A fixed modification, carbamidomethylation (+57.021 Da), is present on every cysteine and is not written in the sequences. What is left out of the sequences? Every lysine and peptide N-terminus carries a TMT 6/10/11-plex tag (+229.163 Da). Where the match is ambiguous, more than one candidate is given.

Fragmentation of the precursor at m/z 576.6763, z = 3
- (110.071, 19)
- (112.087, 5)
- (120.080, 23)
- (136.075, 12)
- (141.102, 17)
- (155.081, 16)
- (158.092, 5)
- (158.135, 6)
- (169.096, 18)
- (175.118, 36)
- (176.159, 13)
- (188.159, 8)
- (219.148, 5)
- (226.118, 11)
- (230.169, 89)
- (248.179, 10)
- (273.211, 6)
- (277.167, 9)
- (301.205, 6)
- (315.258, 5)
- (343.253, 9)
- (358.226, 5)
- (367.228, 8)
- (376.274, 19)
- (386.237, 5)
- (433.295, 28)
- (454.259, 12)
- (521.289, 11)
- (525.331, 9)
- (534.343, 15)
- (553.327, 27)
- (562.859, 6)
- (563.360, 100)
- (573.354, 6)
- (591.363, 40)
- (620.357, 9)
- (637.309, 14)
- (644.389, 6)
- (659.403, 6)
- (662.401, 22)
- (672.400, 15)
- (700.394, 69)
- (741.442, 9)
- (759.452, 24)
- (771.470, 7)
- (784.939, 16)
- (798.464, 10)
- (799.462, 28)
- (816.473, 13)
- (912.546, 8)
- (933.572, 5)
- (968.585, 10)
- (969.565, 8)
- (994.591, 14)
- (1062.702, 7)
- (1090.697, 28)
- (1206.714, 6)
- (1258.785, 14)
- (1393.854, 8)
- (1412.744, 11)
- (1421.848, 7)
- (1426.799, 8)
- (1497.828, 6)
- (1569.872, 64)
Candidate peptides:
1. HSVFVLGPAGTGK	99%
Modifications: only the fixed ones; Formula: C74[13C]8H132N18[15N]2O20; Theoretical neutral mass: 1727.0136 Da; Intensity explained: 50%; Bonds covered: 12 of 12; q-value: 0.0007; From protein: AAA+ ATPase domain-containing protein (NEMVEDRAFT_v1g159788, A7RKK0); Residues: 2126-2138; Protein's organism: Nematostella vectensis; Order taken from the database: none
Explained peaks:
- (110.071, 19) [imm. H]
- (112.087, 5) [?]
- (120.080, 23) [imm. F]
- (136.075, 12) [?]
- (141.102, 17) [?]
- (155.081, 16) [?]
- (158.092, 5) [?]
- (158.135, 6) [?]
- (169.096, 18) [?]
- (175.118, 36) [?]
- (176.159, 13) [?]
- (188.159, 8) [?]
- (219.148, 5) [?]
- (226.118, 11) [int GPA]
- (230.169, 89) [whole tag]
- (248.179, 10) [?]
- (273.211, 6) [?]
- (277.167, 9) [b3^2]
- (301.205, 6) [?]
- (315.258, 5) [?]
- (343.253, 9) [?]
- (358.226, 5) [?]
- (367.228, 8) [b1]
- (376.274, 19) [y1]
- (386.237, 5) [?]
- (433.295, 28) [y2]
- (454.259, 12) [b2]
- (521.289, 11) [?]
- (525.331, 9) [a3]
- (534.343, 15) [y3]
- (553.327, 27) [b3]
- (562.859, 6) [?]
- (563.360, 100) [?]
- (573.354, 6) [y4-18]
- (591.363, 40) [y4]
- (620.357, 9) [?]
- (637.309, 14) [?]
- (644.389, 6) [y5-18]
- (659.403, 6) [?]
- (662.401, 22) [y5]
- (672.400, 15) [y12-18^2]
- (700.394, 69) [b4]
- (741.442, 9) [y6-18]
- (759.452, 24) [y6]
- (771.470, 7) [a5]
- (784.939, 16) [?]
- (798.464, 10) [y7-18]
- (799.462, 28) [b5]
- (816.473, 13) [y7]
- (912.546, 8) [b6]
- (933.572, 5) [?]
- (968.585, 10) [?]
- (969.565, 8) [b7]
- (994.591, 14) [?]
- (1062.702, 7) [?]
- (1090.697, 28) [?]
- (1206.714, 6) [?]
- (1258.785, 14) [?]
- (1393.854, 8) [?]
- (1412.744, 11) [?]
- (1421.848, 7) [?]
- (1426.799, 8) [?]
- (1497.828, 6) [?]
- (1569.872, 64) [?]

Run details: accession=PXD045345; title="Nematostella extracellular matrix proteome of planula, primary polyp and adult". The material is from Nematostella vectensis. Recorded for this sample: material: decellularized mesoglea (extracellular matrix). Digestion protease: trypsin. The instrument was Q Exactive.